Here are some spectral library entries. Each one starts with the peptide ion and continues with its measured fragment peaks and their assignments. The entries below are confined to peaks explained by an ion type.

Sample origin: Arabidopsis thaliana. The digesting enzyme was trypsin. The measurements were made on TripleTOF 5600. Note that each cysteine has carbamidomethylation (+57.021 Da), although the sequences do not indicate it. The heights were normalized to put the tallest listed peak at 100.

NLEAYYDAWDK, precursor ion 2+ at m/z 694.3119
#1 '200.138','45' <a2>
#2 '228.134','36' <b2>
#3 '262.141','18' <y2>
#4 '357.174','27' <b3>
#5 '428.209','52' <b4>
#6 '634.282','36' <y5>
#7 '685.808','18' <precursor-NH3^2>
#8 '797.342','100' <y6>
#9 '960.404','64' <y7>
#10 '1031.461','73' <y8>
#11 '1142.475','27' <y9-H2O>
#12 '1160.469','98' <y9>
Conf.: 99%

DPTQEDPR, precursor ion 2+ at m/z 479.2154
#1 '175.119','10' <y1>
#2 '255.145','11' <y2-NH3>
#3 '272.171','100' <y2>
#4 '296.127','6' <b3-H2O>
#5 '442.199','4' <b4>
#6 '516.246','4' <y4>
#7 '554.206','3' <b5-NH3>
#8 '627.267','3' <y5-NH3>
#9 '644.289','4' <y5>
#10 '686.256','12' <b6>
#11 '745.348','7' <y6>
Conf.: 99%

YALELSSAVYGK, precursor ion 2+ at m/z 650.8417
#1 '136.077','43' <imm. Y>
#2 '204.132','8' <y2>
#3 '207.111','46' <a2>
#4 '215.141','23' <internal LE-CO>
#5 '225.122','8' <internal LE-H2O>
#6 '235.109','58' <b2>
#7 '243.133','27' <internal LE>
#8 '345.178','12' <internal SSAV>
#9 '367.198','65' <y3>
#10 '466.273','19' <y4>
#11 '477.235','31' <b4>
#12 '537.303','23' <y5>
#13 '590.317','12' <b5>
#14 '624.329','27' <y6>
#15 '693.351','10' <y7-H2O>
#16 '711.362','54' <y7>
#17 '817.408','8' <b8-H2O>
#18 '824.451','100' <y8>
#19 '934.500','8' <b9>
#20 '953.490','69' <y9>
#21 '1066.587','90' <y10>
#22 '1097.563','8' <b10>
#23 '1137.605','31' <y11>
Conf.: 99%

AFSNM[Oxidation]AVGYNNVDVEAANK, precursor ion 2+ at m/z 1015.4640
#1 '229.092','7' <internal NN>
#2 '243.145','7' <y2-H2O>
#3 '332.199','7' <y3>
#4 '420.154','11' <internal SNM[Oxidation]A>
#5 '532.278','17' <y5>
#6 '709.336','7' <a7>
#7 '719.315','10' <b7-H2O>
#8 '720.305','7' <b7-NH3>
#9 '737.326','31' <b7>
#10 '746.355','20' <y7>
#11 '906.418','7' <y17^2>
#12 '959.472','13' <y9>
#13 '1006.445','13' <precursor-H2O^2>
#14 '1006.961','9' <precursor-NH3^2>
#15 '1054.446','7' <b10-NH3>
#16 '1073.522','29' <y10>
#17 '1236.585','22' <y11>
#18 '1276.588','7' <y12-NH3>
#19 '1284.584','10' <b12>
#20 '1293.613','100' <y12>
#21 '1382.552','7' <b13-NH3>
#22 '1392.663','31' <y13>
#23 '1463.695','13' <y14>
#24 '1480.650','7' <b14-H2O>
#25 '1498.681','3' <b14>
Conf.: 99%